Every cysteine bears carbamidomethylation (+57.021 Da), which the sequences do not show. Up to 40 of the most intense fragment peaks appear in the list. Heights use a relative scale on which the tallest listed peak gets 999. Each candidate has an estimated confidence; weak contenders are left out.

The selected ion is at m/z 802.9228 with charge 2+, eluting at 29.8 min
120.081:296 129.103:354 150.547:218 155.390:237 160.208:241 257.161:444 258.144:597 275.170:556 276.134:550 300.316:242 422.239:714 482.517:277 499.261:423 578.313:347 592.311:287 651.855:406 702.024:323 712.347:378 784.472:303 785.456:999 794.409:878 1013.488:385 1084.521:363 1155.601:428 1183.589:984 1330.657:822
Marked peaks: 275.17 is y(2) +QK; 422.24 is y(3) +F; 499.26 is b(4); 1013.49 is b(8); 1084.52 is b(9) +A; 1183.59 is b(10) +V; 592.31 is b(10)(2+); 1330.66 is b(11) +F; 129.10 is y(1)-H2O; 257.16 is y(2)-H2O; 258.14 is y(2)-NH3; 1155.60 is a(10); 794.41 is parent-NH3(2+); 276.13 is int(FQ); 120.08 is immonium F
First choice: RNEVKEQEAVFQK, probability 0.90
PTMs: none
Elemental formula: C69H113N21O23
Share of listed intensity explained: 67%
Bond coverage: 5 of 12
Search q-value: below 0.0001
Source protein: Processing protease (BATR1942_06235, A0ABM5LWW2)

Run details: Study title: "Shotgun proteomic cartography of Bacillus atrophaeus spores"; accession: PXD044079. In terms of species, the sample is from Bacillus atrophaeus ATCC 9372. Sample details: strain: ATCC 9372; material: spores; extract: SDS-PAGE single band, trypsin digest. Enzyme: trypsin. Measured on Q Exactive HF.